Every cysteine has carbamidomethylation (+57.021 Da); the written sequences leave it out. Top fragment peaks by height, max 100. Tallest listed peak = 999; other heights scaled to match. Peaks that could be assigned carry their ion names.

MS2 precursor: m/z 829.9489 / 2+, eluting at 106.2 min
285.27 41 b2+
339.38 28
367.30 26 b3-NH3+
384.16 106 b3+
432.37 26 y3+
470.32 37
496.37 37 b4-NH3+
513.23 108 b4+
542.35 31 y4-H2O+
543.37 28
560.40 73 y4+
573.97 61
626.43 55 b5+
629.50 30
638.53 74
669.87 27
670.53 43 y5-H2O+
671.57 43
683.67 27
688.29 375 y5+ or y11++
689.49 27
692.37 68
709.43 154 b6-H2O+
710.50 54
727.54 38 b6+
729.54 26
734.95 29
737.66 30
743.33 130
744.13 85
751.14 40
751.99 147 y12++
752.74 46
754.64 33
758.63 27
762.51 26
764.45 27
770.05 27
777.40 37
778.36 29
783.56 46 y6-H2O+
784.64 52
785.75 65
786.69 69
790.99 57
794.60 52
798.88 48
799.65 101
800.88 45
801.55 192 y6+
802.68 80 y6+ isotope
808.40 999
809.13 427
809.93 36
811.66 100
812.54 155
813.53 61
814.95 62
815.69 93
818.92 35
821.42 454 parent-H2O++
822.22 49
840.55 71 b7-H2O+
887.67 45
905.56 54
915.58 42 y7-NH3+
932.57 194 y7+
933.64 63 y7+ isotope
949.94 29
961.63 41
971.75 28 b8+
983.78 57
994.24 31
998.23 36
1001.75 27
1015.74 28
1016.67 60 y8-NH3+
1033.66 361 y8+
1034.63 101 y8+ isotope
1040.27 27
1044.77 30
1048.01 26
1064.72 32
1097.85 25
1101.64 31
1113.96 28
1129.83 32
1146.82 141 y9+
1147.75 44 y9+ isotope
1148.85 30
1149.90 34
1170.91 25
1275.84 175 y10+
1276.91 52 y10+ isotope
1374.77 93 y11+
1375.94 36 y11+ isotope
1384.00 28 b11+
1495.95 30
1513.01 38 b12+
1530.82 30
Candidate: (carb)-LQVELTMIQQREK
Probability: 85%
Molecular formula: C70H123N21O23S
Theoretical neutral mass: 1657.8821 Da
Bond coverage: 12 of 12
From protein: Signal transduction histidine-protein kinase/phosphatase DegS (degS, P13799)
Species: Bacillus subtilis
Neutral mass: 1657.883 Da
Order taken from the database: none

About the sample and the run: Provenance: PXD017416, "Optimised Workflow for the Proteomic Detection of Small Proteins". Species sampled: Bacillus subtilis subsp. subtilis str. 168. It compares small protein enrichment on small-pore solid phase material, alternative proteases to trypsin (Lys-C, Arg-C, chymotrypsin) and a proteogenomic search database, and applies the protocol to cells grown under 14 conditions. The proteins had been digested by trypsin. Peptide fragmentation: CID. The fragment scans are low resolution (about ±0.5 m/z).